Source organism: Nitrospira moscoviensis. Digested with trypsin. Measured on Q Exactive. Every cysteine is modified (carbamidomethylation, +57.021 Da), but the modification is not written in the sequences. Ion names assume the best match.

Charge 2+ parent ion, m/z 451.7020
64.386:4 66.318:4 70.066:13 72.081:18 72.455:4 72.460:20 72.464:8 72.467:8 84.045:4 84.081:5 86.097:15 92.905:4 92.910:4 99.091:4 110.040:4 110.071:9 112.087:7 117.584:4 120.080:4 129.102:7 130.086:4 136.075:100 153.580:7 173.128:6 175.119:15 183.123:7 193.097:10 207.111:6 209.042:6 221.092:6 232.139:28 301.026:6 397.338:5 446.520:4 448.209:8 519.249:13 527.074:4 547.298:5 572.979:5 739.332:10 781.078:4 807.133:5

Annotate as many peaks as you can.
175.119 y1 +R | 232.139 y2 +G | 448.209 y4 +TD | 519.249 y5 +A | 739.332 y7 +GY | 221.092 b2 +YG | 193.097 a2 | 112.087 imm. R-NH3 | 136.075 imm. Y

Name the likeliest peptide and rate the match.
YGYATDGR (confidence 99%)

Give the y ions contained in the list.
y1, y2, y4, y5 and y7.

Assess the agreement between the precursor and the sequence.
Since the calculated m/z is 451.7038, the error works out to -3.9 ppm.